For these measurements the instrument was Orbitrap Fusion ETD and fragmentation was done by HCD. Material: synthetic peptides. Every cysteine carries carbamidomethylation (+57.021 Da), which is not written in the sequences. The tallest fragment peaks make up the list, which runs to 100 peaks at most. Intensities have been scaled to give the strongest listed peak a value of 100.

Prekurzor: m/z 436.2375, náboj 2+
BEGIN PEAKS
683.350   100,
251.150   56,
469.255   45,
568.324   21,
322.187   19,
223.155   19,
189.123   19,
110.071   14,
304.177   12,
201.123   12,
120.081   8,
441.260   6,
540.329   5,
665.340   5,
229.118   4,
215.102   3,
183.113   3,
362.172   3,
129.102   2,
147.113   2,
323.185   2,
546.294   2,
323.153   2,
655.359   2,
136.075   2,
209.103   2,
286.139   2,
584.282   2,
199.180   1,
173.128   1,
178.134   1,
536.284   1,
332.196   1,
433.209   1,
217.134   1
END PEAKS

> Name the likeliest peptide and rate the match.
HLAFVDLG
Estimated confidence: secure

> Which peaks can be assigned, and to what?
683.35 b6, 251.15 b2, 469.26 b4, 568.32 b5, 322.19 b3, 223.16 a2, 189.12 y2, 110.07 H immonium, 304.18 b3-H2O, 201.12 int DL-CO, 120.08 F immonium, 441.26 a4, 540.33 a5, 665.34 b6-H2O, 229.12 int DL, 215.10 int VD, 362.17 int FVD, 323.19 b3 M+1, 655.36 a6, 286.14 y3-H2O, 332.20 int LAF, 433.21 int AFVD